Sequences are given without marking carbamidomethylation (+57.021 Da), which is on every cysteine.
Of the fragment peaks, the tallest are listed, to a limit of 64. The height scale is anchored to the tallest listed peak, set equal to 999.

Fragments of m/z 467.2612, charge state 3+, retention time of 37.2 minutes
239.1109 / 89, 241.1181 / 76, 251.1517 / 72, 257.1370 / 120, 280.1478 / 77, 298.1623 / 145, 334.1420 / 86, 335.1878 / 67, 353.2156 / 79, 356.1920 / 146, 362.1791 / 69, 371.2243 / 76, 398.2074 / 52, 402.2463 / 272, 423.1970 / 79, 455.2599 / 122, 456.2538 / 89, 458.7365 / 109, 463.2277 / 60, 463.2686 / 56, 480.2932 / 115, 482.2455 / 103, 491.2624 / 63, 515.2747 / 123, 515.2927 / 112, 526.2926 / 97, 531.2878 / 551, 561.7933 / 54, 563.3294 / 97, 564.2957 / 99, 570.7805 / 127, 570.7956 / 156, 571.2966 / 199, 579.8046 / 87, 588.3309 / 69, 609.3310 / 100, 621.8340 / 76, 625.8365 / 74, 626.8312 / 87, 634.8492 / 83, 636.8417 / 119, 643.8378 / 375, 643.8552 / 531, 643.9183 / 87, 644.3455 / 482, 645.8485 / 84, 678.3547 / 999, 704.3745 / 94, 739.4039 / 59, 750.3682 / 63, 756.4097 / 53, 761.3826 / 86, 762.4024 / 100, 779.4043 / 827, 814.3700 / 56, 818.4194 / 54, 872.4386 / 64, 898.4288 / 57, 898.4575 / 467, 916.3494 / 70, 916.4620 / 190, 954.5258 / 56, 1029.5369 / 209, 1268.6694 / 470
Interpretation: IKEIHTFEGLGR [50%] / IKELHTFEGLGR [50%]
Precursor neutral mass: 1398.762 Da
Interpreted peaks for the leading candidate: 251.1517 [int(IH)]; 334.1420 [int(FEG)]; 353.2156 [b3-18]; 371.2243 [b3]; 402.2463 [y4]; 458.7365 [y8^2+]; 491.2624 [b8-17^2+]; 515.2747 [y9^2+]; 531.2878 [y5]; 570.7956 [y10-18^2+]; 571.2966 [y10-17^2+]; 579.8046 [y10^2+]; 634.8492 [y11-18^2+]; 643.8378 [y11^2+]; 644.3455 [y11^2+ M+1]; 678.3547 [y6]; 761.3826 [y7-18]; 779.4043 [y7]; 898.4575 [y8-18]; 916.4620 [y8]; 1029.5369 [y9]; 1268.6694 [y11-18]

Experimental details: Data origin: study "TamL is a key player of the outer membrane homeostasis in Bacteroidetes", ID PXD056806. The biological source of the sample is Flavobacterium johnsoniae. Sample conditions: medium: CYE medium. Proteins were proteolysed with trypsin. Instrument of acquisition: timsTOF Pro.